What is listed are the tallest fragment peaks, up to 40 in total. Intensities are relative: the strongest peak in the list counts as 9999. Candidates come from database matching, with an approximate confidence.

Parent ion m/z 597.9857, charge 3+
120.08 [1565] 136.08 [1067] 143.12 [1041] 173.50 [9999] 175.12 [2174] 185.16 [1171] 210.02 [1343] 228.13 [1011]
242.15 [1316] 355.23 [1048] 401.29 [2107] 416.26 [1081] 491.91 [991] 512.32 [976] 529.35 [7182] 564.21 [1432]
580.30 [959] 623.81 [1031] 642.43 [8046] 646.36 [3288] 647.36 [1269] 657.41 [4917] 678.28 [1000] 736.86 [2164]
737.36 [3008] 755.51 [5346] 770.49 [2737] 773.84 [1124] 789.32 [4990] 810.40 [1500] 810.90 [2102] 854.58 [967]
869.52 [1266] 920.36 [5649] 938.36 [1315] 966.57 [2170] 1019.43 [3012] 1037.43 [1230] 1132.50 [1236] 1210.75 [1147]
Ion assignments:
175.12 → y_1 +R
401.29 → y_3 +LL
529.35 → y_4 +Q
642.43 → y_5 +L
755.51 → y_6 +I
854.58 → y_7 +V
1210.75 → y_10 +PQM
938.36 → b_8
1037.43 → b_9 +V
512.32 → y_4-17
564.21 → b_5-18
789.32 → b_7-18
920.36 → b_8-18
1019.43 → b_9-18
1132.50 → b_10-18
242.15 → int(LQ)
355.23 → int(ILQ)
Shortlist:
1) EAEDHPQMVILQLLR (99%)
Modifications: none
Error: +0.2 ppm
Protein match: Bcl-2-like protein 11 (Bcl2l11, O54918)
Protein's organism: Mus musculus
Observed mass: 1790.935 Da

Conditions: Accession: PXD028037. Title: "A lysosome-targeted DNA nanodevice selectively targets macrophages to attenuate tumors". Sample origin: Mus musculus. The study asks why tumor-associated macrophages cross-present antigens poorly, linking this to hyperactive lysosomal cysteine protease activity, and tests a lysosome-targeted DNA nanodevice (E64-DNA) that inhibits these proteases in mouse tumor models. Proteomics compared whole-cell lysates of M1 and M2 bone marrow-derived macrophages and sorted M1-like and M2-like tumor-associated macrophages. The proteins underwent trypsin digestion. Recorded with HCD fragmentation (instrument: Orbitrap Fusion Lumos).